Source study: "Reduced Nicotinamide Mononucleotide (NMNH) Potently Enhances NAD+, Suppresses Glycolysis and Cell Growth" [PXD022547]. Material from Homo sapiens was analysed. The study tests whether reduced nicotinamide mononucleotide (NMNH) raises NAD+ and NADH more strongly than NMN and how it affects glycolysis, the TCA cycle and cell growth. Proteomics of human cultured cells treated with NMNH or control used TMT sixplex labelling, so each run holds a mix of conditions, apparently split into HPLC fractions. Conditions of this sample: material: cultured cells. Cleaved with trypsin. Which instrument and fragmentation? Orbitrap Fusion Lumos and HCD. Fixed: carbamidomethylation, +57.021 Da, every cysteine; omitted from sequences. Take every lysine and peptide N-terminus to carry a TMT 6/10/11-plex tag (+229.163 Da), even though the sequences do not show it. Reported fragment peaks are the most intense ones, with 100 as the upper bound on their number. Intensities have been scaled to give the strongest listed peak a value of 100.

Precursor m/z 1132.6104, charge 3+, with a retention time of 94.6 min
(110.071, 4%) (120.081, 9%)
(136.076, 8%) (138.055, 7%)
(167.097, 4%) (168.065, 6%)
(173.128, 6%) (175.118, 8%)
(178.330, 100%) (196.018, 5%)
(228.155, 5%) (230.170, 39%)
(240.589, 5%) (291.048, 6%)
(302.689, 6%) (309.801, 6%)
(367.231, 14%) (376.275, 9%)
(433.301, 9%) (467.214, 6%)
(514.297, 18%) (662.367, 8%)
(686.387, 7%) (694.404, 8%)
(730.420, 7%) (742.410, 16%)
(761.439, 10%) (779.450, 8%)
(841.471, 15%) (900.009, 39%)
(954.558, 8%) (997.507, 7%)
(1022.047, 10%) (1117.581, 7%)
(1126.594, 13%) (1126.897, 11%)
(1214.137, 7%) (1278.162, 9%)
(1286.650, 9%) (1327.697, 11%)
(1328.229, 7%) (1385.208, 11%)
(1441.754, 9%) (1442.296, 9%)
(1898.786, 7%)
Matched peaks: 376.275 y1; 433.301 y2; 694.404 y4; 954.558 y6; 900.009 y14^2; 1022.047 y16^2; 1214.137 y20^2; 1327.697 y23^2; 1385.208 y24^2; 1441.754 y25^2; 367.231 b1; 514.297 b2; 742.410 b4; 841.471 b5; 1278.162 b22^2; 1126.594 precursor-18^3; 110.071 Imm-H; 120.081 Imm-F; 136.076 Imm-Y; 230.170 tag ion
Candidate peptides:
1. HFIDVGAGVIDEDYRGNVGVVLFNFGK [confident]
Mods: only the fixed ones
Molecular formula: C151[13C]8H241N37[15N]2O43
Precursor mass error: +0.4 ppm
Explained intensity: 50%
Bond coverage: 13 of 26
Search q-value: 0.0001
From protein: Deoxyuridine 5'-triphosphate nucleotidohydrolase, mitochondrial (DUT, P33316)
Species: Homo sapiens
Measured neutral mass: 3394.809 Da